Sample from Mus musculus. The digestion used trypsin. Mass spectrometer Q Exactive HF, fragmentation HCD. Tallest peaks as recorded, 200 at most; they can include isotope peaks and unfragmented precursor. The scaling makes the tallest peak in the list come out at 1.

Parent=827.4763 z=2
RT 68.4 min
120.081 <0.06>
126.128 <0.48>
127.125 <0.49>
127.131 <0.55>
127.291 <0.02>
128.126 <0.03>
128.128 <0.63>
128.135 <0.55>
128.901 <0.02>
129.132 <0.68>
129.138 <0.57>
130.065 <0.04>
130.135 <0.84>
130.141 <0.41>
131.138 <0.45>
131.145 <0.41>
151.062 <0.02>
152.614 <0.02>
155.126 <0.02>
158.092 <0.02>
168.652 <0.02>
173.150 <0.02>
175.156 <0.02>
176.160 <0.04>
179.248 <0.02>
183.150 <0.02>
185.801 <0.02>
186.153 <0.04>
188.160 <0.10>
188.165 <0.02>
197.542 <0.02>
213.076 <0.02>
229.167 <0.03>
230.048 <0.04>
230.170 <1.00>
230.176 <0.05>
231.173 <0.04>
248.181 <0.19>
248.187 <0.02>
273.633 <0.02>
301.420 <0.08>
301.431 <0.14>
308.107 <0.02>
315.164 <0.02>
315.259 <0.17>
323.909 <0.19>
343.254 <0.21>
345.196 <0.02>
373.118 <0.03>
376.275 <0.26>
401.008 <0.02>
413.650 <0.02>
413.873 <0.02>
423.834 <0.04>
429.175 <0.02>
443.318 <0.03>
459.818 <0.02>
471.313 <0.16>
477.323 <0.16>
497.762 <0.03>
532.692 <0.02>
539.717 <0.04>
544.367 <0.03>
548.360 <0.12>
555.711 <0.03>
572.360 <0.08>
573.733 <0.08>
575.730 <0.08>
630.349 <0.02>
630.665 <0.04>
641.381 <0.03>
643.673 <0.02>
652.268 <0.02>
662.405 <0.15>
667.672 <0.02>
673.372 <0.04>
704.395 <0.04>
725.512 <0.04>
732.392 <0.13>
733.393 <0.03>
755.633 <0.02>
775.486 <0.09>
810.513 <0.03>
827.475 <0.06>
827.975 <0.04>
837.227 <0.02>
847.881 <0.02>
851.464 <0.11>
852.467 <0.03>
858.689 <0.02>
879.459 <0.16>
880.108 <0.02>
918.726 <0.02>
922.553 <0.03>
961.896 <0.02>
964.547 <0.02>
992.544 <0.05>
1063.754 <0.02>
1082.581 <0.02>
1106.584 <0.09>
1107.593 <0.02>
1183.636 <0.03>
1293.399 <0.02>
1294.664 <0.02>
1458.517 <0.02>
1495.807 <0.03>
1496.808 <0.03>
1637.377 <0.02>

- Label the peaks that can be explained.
  * 376.275 = y(1)
* 477.323 = y(2)
* 548.360 = y(3)
* 662.405 = y(4)
* 775.486 = y(5)
* 922.553 = y(6)
* 1082.581 = y(7)
* 1183.636 = y(8)
* 343.254 = b(1)
* 471.313 = b(2)
* 572.360 = b(3)
* 732.392 = b(4)
* 879.459 = b(5)
* 992.544 = b(6)
* 1106.584 = b(7)
* 1294.664 = y(9)-NH3
* 315.259 = a(1)
* 443.318 = a(2)
* 544.367 = a(3)
* 704.395 = a(4)
* 851.464 = a(5)
* 964.547 = a(6)
* 827.475 = parent^2
* 120.081 = imm F
* 230.170 = cleaved tag
* 126.128 = tag reporter
* 127.125 = tag reporter
* 127.131 = tag reporter
* 128.126 = tag reporter
* 128.128 = tag reporter
* 128.135 = tag reporter
* 129.132 = tag reporter
* 129.138 = tag reporter
* 130.135 = tag reporter
* 130.141 = tag reporter
* 131.138 = tag reporter
* 131.145 = tag reporter
* 231.173 = cleaved tag+i
* 733.393 = b(4)+i
* 827.975 = parent^2+i
* 852.467 = a(5)+i
* 1107.593 = b(7)+i

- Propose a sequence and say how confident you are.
  [+229.1629]-LQTC[+57.0215]FINATK[+229.1629]
Assignment confidence: almost certain, 99%

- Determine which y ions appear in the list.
  y1, y2, y3, y4, y5, y6, y7 and y8.

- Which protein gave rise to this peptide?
  IQ calmodulin-binding motif-containing protein 1 (Iqcb1, Q8BP00), residues 122 to 131.

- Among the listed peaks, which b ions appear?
  b1, b2, b3, b4, b5, b6 and b7.

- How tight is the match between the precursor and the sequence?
  Error +3.3 ppm vs. calculated m/z 827.4736.